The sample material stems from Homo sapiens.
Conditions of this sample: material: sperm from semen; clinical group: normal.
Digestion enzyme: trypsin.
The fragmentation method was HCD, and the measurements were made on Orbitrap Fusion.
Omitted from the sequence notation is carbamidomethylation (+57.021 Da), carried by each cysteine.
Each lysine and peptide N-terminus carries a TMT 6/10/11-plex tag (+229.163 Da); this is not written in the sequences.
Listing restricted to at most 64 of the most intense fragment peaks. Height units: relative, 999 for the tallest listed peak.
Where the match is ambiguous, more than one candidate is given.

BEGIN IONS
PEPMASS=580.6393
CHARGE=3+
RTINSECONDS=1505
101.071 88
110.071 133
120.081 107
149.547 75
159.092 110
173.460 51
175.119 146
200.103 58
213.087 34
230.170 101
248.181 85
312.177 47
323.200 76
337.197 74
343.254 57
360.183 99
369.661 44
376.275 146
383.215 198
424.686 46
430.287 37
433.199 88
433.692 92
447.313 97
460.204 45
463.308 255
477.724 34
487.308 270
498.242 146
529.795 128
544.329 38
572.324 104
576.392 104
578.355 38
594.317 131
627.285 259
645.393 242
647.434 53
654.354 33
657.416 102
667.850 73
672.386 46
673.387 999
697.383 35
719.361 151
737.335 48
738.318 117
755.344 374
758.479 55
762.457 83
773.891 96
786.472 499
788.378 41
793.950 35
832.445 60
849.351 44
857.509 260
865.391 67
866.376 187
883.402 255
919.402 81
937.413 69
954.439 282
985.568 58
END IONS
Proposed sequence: LSGWLAQQEDAHR
Probability: 99%
Runners-up: none in contention
Chemical formula: C73[13C]4H119N22[15N]O23
Calculated monoisotopic mass: 1738.8954 Da
Precursor error: +0.4 ppm
Share of listed intensity explained: 67%
Backbone bonds with an ion: 12 of 12
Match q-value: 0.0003
Organism: Homo sapiens
Order not shown by the fragments: none
Fragment ions: 175.119 [y1]; 312.177 [y2]; 383.215 [y3]; 498.242 [y4]; 627.285 [y5]; 755.344 [y6]; 883.402 [y7]; 954.439 [y8]; 477.724 [y8++]; 343.254 [b1]; 430.287 [b2]; 487.308 [b3]; 673.387 [b4]; 786.472 [b5]; 857.509 [b6]; 985.568 [b7]; 737.335 [y6-H2O]; 738.318 [y6-NH3]; 369.661 [y6-NH3++]; 865.391 [y7-H2O]; 866.376 [y7-NH3]; 433.199 [y7-H2O++]; 433.692 [y7-NH3++]; 937.413 [y8-NH3]; 645.393 [a4]; 758.479 [a5]; 200.103 [AQ internal]; 101.071 [imm Q]; 110.071 [imm H]; 159.092 [imm W]; 230.170 [intact tag]